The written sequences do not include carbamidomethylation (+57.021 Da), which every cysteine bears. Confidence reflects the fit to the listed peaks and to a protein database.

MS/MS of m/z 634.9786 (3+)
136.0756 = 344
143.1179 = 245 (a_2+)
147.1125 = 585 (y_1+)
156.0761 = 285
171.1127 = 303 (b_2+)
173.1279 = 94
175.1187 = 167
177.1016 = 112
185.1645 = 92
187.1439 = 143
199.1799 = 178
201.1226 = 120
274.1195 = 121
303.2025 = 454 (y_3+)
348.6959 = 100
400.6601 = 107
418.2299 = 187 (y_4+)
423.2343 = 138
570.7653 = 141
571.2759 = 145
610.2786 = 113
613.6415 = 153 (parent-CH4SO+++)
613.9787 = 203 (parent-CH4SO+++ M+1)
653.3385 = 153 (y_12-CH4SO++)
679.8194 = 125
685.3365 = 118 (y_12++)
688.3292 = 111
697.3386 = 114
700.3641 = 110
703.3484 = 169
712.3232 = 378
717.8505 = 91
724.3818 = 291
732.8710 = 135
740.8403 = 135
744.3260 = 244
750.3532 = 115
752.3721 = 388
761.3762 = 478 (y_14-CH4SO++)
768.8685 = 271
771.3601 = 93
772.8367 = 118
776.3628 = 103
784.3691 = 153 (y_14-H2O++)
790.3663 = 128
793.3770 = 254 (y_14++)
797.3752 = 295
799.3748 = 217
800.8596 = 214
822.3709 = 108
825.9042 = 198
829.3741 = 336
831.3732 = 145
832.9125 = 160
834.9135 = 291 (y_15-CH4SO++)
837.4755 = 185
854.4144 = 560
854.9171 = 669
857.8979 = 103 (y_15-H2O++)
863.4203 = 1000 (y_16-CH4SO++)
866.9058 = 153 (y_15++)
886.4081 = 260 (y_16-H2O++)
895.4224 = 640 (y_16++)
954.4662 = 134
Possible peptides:
1. LGFSEVELVQM(ox)VVDGVK, carrying a calcium ion in place of two protons (+37.947 Da) at an undetermined site (prob. 40%)
2. something else (prob. 60%)

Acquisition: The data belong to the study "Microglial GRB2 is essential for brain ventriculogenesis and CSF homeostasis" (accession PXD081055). The sample was prepared from Mus musculus. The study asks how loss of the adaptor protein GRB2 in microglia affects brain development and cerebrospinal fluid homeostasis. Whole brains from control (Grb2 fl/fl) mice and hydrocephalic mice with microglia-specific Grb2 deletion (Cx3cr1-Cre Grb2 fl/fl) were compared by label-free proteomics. Whole brain lysed in RIPA, reduced, alkylated, chloroform/methanol precipitated, LysC/trypsin digested, C18 desalted; nanoLC (nanoACQUITY C18, 180 min gradient) on Q Exactive Plus, data-dependent top-20 HCD, label-free quantification. Experimental condition: material: whole brain; genotype: wild type (Grb2 fl/fl control). enzyme=trypsin. Setup: Q Exactive Plus, HCD.